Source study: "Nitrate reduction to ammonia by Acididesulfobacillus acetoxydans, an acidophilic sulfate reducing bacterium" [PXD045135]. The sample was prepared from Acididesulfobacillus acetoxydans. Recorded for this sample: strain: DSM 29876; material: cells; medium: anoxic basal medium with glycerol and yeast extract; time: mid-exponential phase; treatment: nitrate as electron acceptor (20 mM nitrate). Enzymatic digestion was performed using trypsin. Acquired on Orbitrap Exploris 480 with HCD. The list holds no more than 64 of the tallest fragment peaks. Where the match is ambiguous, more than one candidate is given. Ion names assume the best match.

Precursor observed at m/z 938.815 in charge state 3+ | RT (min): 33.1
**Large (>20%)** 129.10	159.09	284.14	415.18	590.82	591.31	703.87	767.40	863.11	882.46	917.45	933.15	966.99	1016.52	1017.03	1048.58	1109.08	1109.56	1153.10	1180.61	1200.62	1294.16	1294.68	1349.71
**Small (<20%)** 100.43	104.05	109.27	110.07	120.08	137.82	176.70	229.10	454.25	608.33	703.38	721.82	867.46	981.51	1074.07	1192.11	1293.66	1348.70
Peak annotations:
y5: 608.33
y10: 1180.61
y10^2+: 590.82
y12: 1348.70
y13^2+: 703.38
y15^2+: 767.40
y18^2+: 917.45
y19^2+: 966.99
y20^2+: 1016.52
y24^2+: 1200.62
y25^2+: 1293.66
b2: 229.10
b3: 415.18
b8: 882.46
b9: 981.51
y24-17^2+: 1192.11
p-17^3+: 933.15
int(PW): 284.14
imm M: 104.05
imm F: 120.08
imm W: 159.09
y25^2+ isotope: 1294.16
y12 isotope: 1349.71
Candidate: MPWPSALVVGNEGAGPAPAFKEQAYAR
Confidence in the match: 90%
Matched intensity: 63%; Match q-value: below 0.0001; Source protein: 50S ribosomal protein L30e-like (DEACI_0605, A0A8S0W6L9); Location: 206-232; Taxon: Acididesulfobacillus acetoxydans